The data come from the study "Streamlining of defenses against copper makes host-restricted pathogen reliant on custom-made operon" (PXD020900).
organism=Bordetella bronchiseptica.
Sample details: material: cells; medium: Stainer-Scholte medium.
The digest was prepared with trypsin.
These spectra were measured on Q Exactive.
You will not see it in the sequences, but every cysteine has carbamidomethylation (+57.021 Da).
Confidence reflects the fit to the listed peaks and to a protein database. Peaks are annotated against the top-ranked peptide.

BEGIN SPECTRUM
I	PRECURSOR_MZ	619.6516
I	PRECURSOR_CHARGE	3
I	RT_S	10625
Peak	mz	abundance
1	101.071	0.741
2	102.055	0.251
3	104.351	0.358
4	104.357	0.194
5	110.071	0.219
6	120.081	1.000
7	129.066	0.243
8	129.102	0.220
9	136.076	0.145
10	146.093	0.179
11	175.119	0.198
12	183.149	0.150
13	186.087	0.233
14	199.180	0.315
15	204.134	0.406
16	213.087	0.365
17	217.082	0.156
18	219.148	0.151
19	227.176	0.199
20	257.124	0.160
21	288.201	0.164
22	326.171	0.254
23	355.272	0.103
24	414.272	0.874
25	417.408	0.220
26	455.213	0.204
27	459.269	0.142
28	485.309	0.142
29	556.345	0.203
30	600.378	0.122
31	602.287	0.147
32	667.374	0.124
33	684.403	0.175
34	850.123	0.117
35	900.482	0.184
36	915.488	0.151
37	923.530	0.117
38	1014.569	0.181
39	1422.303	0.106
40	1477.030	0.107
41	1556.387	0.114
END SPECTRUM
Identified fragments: 204.134 [y2], 414.272 [y4], 485.309 [y5], 556.345 [y6], 684.403 [y7], 900.482 [y9], 129.066 [b2], 257.124 [b3], 129.102 [y1-18], 667.374 [y7-17], 101.071 [a2], 186.087 [int GQ], 213.087 [int PD], 217.082 [int SE], 326.171 [int PDI], 455.213 [int PDIE], 102.055 [imm. E], 120.081 [imm. F]
First choice: AGQPDIEFVSEQAAPLGK (90%)
Elemental formula: C82H129N21O28
Calculated mass: 1855.9316 Da
Bonds covered: 8 of 17
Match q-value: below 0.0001
Protein match: Receptor family ligand-binding protein (L490_1548, A0ABR4R950)
Observed mass: 1855.933 Da
Residues whose order the peaks leave open: A1-G2, P4-V9, S10-E11, P15-L16, G17-K18